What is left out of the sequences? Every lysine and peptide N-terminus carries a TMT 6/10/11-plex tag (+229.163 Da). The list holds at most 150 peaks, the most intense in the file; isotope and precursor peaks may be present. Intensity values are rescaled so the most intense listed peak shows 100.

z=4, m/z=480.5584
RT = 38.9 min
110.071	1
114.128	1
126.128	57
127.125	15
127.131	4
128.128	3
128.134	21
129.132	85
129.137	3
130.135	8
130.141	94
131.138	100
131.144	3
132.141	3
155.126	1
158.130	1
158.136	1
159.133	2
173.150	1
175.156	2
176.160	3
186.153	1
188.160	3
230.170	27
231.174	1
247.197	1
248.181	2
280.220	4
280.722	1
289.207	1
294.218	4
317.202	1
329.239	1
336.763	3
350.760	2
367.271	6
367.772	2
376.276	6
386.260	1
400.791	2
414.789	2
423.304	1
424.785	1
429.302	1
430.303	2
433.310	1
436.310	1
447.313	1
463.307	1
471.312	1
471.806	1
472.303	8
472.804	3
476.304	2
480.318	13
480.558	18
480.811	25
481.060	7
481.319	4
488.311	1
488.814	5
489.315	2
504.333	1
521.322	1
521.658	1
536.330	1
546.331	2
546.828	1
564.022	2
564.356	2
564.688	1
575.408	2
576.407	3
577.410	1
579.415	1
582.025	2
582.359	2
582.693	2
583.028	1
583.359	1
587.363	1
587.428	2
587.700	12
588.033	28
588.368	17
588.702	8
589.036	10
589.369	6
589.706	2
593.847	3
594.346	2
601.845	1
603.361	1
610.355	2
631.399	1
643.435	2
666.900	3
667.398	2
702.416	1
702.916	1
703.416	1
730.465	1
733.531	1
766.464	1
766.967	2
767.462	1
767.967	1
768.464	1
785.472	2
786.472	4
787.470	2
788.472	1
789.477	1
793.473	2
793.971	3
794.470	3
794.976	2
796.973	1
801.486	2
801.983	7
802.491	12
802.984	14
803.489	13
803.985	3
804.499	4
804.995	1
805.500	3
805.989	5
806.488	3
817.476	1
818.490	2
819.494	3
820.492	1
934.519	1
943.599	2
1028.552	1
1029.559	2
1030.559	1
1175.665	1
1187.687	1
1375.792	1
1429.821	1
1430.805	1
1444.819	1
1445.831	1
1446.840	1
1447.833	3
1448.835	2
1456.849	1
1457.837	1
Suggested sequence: KLQDQDKK
Reliability: 99%
Formula: C74[13C]16H155N17[15N]4O23
Mass error: +1.1 ppm
Share of listed intensity explained: 64%
Bonds covered: 7 of 7
Protein: Germinal center-associated signaling and motility-like protein (GCSAML, Q5JQS6)
Protein positions: 39-46
Order taken from the database: none
Peak identities:
reporter ion	126.128
reporter ion	127.125
reporter ion	127.131
reporter ion	128.128
reporter ion	128.134
reporter ion	129.132
reporter ion	129.137
reporter ion	130.135
reporter ion	130.141
reporter ion	131.138
reporter ion	131.144
reporter ion isotope	132.141
cleaved tag	230.170
cleaved tag isotope	231.174
b1++	294.218
b2++	350.760
y2++	367.271
y2++ isotope	367.772
y1	376.276
b3++	414.789
y3++	424.785
b4++	472.303
b4++ isotope	472.804
prec-NH3++++	476.304
prec++++	480.558
prec++++ isotope	480.811
prec++++ 2nd isotope	481.060
y4++	488.814
y4++ isotope	489.315
b5++	536.330
y5++	546.331
b1	587.428
b6++	593.847
b6++ isotope	594.346
y6-NH3++	601.845
y6++	610.355
y7++	666.900
y7++ isotope	667.398
y2	733.531
b4	943.599

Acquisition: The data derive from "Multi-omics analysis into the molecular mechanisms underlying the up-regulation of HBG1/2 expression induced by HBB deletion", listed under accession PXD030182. Sample: Homo sapiens. Recorded for this sample: strain: HUDEP2; material: cells; mixed conditions: wild type and HBB knockout. Cleaved with trypsin. Fragmentation: HCD; instrument: LTQ Orbitrap.